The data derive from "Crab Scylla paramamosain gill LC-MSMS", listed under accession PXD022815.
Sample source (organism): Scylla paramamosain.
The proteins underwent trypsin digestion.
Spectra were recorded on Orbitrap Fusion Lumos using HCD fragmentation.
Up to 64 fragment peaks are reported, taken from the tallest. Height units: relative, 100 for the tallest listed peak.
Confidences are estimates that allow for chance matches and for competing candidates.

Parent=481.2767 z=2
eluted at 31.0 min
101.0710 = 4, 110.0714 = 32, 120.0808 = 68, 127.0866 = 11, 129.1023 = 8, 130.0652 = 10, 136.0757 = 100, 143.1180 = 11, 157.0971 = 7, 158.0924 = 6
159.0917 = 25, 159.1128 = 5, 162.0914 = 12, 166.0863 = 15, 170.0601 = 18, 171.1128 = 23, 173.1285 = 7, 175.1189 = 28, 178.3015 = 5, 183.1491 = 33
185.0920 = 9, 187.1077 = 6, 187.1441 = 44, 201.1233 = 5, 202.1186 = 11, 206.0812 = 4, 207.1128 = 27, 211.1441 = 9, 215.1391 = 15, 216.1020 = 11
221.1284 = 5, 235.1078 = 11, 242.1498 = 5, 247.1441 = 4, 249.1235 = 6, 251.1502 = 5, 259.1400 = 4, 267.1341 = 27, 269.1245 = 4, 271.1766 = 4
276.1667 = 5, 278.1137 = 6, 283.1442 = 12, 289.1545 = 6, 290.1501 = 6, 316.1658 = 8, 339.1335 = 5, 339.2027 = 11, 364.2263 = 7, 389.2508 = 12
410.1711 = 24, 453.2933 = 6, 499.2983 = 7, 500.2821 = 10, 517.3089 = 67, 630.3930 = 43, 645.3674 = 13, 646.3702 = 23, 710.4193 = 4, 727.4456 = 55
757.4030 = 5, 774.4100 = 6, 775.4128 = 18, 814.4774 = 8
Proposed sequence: FSPIQLTR
Match probability: 99%
Chemical formula: C44H72N12O12 | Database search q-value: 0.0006 | Protein: C-1-tetrahydrofolate synthase, cytoplasmic (O3P69_012202, A0AAW0TC43) | Position in protein: 567-574 | Taxon: Scylla paramamosain | Measured neutral mass: 960.539 Da | Residues the ladder does not order: none
Peak identities: 101.07 is Imm-Q | 120.08 is Imm-F | 158.09 is y(1)-17 | 175.12 is y(1) | 207.11 is a(2) | 235.11 is b(2) | 259.14 is y(2)-17 | 276.17 is y(2) | 339.20 is internal-PIQ | 364.23 is y(6)^2+ | 389.25 is y(3) | 499.30 is y(4)-18 | 500.28 is y(4)-17 | 517.31 is y(4) | 630.39 is y(5) | 710.42 is y(6)-17 | 727.45 is y(6) | 814.48 is y(7)